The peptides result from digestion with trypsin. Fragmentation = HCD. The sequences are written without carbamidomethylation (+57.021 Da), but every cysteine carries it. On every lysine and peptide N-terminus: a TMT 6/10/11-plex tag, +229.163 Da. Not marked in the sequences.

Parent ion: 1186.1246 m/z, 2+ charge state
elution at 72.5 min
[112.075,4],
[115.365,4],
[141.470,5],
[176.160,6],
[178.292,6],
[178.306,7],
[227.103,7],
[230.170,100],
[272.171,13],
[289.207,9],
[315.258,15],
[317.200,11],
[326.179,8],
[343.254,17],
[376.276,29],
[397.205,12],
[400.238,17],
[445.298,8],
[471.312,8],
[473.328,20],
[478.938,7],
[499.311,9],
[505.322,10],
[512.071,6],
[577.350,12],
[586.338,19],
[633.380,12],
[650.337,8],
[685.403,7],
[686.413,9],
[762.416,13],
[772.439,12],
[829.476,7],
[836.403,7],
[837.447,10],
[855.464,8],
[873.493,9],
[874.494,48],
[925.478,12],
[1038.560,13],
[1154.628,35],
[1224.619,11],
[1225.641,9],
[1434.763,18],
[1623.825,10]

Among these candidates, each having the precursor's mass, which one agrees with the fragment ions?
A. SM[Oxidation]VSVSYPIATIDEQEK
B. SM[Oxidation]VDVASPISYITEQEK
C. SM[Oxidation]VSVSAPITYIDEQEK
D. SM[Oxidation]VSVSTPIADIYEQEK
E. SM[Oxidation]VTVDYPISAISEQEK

Candidate D. Matched b and y ions by option: 6 for A, 5 for B, 6 for C, 10 for D and 5 for E.

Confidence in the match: 0.99
Annotated peaks:
mz,ion
376.276,y1
505.322,y2
633.380,y3
762.416,y4
925.478,y5
1038.560,y6
1224.619,y8
1434.763,y10
317.200,b1
650.337,b4
400.238,b2-CH4SO
586.338,b4-CH4SO
685.403,b5-CH4SO
772.439,b6-CH4SO
289.207,a1
397.205,int(PIAD)
230.170,cleaved tag